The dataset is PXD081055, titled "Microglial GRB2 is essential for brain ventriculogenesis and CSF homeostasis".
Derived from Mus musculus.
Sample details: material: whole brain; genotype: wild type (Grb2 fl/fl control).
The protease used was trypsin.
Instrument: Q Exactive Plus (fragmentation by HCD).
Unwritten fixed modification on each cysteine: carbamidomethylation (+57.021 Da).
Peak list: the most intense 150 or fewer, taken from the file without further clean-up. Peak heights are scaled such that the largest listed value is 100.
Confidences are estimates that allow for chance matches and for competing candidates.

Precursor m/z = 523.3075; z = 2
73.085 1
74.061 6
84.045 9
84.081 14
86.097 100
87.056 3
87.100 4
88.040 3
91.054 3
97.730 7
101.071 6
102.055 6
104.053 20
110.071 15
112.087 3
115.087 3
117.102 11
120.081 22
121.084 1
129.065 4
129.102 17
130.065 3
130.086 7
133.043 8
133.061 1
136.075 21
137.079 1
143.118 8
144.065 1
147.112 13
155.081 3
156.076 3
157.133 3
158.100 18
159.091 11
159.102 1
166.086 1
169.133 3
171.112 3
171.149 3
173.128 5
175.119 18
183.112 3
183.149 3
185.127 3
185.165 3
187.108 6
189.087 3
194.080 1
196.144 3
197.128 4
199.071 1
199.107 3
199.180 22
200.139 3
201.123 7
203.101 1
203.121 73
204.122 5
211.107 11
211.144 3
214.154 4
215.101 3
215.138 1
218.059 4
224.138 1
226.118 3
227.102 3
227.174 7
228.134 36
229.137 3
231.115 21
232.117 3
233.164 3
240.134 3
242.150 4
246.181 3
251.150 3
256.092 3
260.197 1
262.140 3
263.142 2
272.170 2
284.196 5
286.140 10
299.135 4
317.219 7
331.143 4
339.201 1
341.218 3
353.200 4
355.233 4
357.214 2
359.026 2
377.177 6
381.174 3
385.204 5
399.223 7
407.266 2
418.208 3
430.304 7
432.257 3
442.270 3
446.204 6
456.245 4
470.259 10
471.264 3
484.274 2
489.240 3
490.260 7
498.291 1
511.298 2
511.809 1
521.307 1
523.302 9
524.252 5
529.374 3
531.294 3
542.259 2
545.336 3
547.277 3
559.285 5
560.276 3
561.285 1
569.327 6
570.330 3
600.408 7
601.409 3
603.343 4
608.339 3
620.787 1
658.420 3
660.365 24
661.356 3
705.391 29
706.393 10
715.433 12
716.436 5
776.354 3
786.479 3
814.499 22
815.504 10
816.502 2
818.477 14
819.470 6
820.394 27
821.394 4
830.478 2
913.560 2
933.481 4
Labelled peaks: immonium Q-NH3 (84.045) | immonium K-NH3 (84.081) | immonium L/I (86.097) | immonium N (87.056) | immonium L/I isotope (87.100) | immonium Q (101.071) | immonium F (120.081) | immonium F isotope (121.084) | y1-H2O+ (129.102) | y1-NH3+ (130.086) | y1+ (147.112) | a2+ (200.139) | b2-NH3+ (211.107) | b2+ (228.134) | b2+ isotope (229.137) | y2+ (260.197) | internal PSN (299.135) | internal QLP (339.201) | b3+ (341.218) | y6++ (353.200) | y3+ (407.266) | internal PSNF (446.204) | y4+ (521.307) | parent++ (523.302) | internal PSNFL (559.285) | y5+ (608.339) | y6+ (705.391) | y6+ isotope (706.393) | y7+ (818.477)
Top hit: VQLPSNFLK - highly likely
Modified residues: none; Molecular formula: C49H80N12O13; Backbone bonds with an ion: 7 of 8; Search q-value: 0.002; Protein: NACHT and WD repeat domain-containing protein 2 (Nwd2, Q6P5U7); Residues: 1517-1525; Taxon: Mus musculus; Neutral mass: 1044.600 Da
Probable co-eluting peptide: LLCGLLSDR (2+, m/z 523.79): y1+ (175.119) | b2+ (227.174) | y3+ (377.177) | y4+ (490.260) | y5+ (603.343) | y6+ (660.365) | y7+ (820.394) | y8+ (933.481)